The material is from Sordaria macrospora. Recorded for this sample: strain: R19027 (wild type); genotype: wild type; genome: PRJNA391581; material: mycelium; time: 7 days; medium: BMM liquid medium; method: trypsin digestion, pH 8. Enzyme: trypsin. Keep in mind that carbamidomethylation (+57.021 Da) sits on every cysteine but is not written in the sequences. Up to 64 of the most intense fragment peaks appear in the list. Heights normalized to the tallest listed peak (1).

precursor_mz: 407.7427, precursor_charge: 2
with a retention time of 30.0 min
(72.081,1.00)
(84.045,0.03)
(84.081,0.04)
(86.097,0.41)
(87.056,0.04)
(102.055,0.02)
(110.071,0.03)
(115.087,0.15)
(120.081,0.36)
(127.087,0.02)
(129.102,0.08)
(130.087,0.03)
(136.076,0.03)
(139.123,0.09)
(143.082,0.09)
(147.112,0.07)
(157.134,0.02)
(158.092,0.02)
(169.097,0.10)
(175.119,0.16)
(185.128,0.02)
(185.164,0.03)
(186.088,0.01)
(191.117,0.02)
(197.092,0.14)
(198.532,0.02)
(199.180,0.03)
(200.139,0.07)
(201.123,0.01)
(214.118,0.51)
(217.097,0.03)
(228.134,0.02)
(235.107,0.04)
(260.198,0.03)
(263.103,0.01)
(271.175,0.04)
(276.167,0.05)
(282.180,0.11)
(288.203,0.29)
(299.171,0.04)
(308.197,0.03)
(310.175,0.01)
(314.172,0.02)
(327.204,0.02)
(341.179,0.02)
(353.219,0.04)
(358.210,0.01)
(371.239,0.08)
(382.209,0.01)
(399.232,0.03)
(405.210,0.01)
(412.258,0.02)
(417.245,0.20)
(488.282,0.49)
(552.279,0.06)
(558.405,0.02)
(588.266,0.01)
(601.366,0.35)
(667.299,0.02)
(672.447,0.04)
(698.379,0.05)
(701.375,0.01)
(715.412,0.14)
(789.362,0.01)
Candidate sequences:
1) VNIAELR (very strong)
Elemental formula: C35H63N11O11; Monoisotopic mass: 813.4709 Da; Mass error: -0.0 ppm; Backbone bonds with an ion: 6 of 6; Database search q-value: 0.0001; Protein match: Uncharacterized protein (SMACR_08461, A0A8S8ZEN4); Position in protein: 235-241; Measured neutral mass: 813.471 Da; Stretches of unproven order: none
Annotated peaks:
m/z 72.081: Imm-V
m/z 214.118: b2
m/z 488.282: y4
m/z 86.097: Imm-L/I
m/z 601.366: y5
m/z 288.203: y2
m/z 417.245: y3
m/z 175.119: y1
m/z 197.092: b2-NH3
m/z 715.412: y6
m/z 200.139: internal-NI-CO
m/z 698.379: y6-NH3
m/z 87.056: Imm-N
m/z 299.171: internal-NIA
m/z 271.175: y2-NH3
m/z 84.045: Imm-E-H2O
m/z 399.232: precursor-NH3++
m/z 157.134: internal-IA-CO
m/z 158.092: y1-NH3
m/z 185.128: internal-IA
m/z 314.172: internal-IAE
m/z 327.204: b3
m/z 102.055: Imm-E
m/z 228.134: internal-NI
m/z 310.175: b3-NH3
m/z 358.210: y6++